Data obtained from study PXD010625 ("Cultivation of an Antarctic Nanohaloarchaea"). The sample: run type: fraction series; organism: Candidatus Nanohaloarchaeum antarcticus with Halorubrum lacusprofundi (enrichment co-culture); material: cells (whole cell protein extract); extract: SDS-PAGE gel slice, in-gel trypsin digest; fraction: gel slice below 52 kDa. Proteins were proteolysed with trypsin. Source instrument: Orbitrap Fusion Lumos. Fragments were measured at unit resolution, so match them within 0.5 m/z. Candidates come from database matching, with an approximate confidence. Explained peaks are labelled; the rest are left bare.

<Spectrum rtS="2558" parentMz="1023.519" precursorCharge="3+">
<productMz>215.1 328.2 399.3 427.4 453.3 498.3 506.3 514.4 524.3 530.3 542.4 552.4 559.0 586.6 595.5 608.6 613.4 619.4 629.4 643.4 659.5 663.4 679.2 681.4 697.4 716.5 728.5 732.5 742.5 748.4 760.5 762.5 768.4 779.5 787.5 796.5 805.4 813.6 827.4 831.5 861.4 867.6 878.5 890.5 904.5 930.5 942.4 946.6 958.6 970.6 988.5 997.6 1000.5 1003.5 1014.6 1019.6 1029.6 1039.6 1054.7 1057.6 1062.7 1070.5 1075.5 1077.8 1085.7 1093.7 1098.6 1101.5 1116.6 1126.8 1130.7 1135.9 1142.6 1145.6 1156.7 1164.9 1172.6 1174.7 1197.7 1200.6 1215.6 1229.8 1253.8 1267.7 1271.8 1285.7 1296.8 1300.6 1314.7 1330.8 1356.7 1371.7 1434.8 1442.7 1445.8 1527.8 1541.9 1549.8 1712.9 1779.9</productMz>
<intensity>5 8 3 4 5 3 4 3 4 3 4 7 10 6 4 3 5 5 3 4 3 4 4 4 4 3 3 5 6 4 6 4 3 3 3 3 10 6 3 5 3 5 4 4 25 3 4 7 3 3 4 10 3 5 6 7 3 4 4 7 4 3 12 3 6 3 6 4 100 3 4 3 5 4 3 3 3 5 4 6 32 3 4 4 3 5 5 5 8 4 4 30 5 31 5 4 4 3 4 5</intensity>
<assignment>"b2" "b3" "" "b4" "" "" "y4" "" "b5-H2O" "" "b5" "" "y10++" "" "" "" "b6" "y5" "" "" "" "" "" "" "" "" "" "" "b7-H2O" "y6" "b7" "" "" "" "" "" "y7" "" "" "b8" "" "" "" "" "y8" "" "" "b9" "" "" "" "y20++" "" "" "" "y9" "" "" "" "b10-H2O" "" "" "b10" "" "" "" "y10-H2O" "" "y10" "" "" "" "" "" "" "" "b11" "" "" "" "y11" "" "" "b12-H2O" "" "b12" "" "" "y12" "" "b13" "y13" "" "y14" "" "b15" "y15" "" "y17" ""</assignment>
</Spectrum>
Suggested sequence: TLLVDAFADEPLAGNVAGVVPDVGELSEDR
Estimated confidence: high, 99%
Molecular formula: C134H214N34O48
Cleavages seen: 24 of 29
Observed mass: 3067.535 Da